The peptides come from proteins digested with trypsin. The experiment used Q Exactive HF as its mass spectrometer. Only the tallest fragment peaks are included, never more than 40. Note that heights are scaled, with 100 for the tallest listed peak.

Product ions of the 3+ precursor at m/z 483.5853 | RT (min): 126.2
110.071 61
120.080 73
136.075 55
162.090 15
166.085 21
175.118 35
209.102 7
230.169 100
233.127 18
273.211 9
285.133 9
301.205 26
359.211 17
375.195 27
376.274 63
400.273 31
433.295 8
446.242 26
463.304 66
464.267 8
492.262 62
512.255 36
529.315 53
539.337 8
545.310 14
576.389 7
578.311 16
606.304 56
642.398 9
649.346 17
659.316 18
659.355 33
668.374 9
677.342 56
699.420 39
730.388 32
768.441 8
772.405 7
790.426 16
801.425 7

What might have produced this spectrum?
- (+229.16)-FDNALFHAER: 99%

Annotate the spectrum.
imm. H: 110.071
imm. F: 120.080
y1: 175.118
int HA: 209.102
intact tag: 230.169
int FH: 285.133
y3: 375.195
a2: 464.267
b2: 492.262
y4: 512.255
a3: 578.311
b3: 606.304
a4: 649.346
y5: 659.316
b4: 677.342
y6: 772.405
b5: 790.426

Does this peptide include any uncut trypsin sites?
No site was missed.

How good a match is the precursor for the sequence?
We calculate m/z 483.5876, so the error is -4.8 ppm.

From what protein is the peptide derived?
Amyloid protein-binding protein 2 (Appbp2, Q9DAX9, Mus musculus), residues 350 to 359 (other genes whose proteins hold it: 1).

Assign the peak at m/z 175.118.
The annotation at m/z 175.118 is y1, which stands for the last residue (R), charge 1+.